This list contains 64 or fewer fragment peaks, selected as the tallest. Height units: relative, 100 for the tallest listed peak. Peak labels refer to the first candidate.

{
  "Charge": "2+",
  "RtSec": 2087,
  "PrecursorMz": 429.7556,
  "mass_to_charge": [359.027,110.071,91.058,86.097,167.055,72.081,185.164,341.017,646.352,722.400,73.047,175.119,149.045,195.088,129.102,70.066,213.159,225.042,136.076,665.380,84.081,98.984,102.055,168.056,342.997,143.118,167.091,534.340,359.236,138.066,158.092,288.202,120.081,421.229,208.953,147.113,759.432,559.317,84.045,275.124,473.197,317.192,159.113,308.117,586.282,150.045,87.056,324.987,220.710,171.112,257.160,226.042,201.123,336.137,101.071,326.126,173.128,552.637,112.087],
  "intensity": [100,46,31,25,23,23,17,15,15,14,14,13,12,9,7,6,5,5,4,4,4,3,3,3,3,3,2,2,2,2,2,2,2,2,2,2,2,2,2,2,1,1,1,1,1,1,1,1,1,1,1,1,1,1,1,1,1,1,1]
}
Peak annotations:
y(1)	175.119
y(3)	317.192
y(5)	559.317
y(6)	646.352
y(7)	759.432
b(2)	213.159
y(1)-NH3	158.092
a(2)	185.164
V immonium	72.081
E-H2O immonium	84.045
L/I immonium	86.097
E immonium	102.055
R-NH3 immonium	112.087
Best candidate: VLSELAAR - 98%
Molecular formula: C37H67N11O12
Mass error: -0.5 ppm
Intensity explained: 24%
Bonds covered: 5 of 7
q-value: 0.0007
Source protein: Uncharacterized protein CXorf38 (CXorf38, Q8TB03)
Protein positions: 2-9
Species: Homo sapiens
Measured neutral mass: 857.497 Da
Residues the ladder does not order: E4-L5
Looks chimeric with: HGMFLVR/2 at m/z 430.23, with b(2) 195.088, b(3) 326.126, b(4) 473.197, y(4) 534.340, b(5) 586.282, y(5) 665.380, y(6) 722.400

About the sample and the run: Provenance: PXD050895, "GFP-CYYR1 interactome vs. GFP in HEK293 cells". Organism: Homo sapiens. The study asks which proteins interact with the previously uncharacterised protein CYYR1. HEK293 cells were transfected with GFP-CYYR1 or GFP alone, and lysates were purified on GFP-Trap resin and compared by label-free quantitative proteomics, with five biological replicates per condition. Experimental condition: strain: HEK293; material: cell lysate; extract: GFP-Trap affinity pull-down. Proteolysis: trypsin. MS2 spectra: HCD, acquired on Q Exactive HF-X.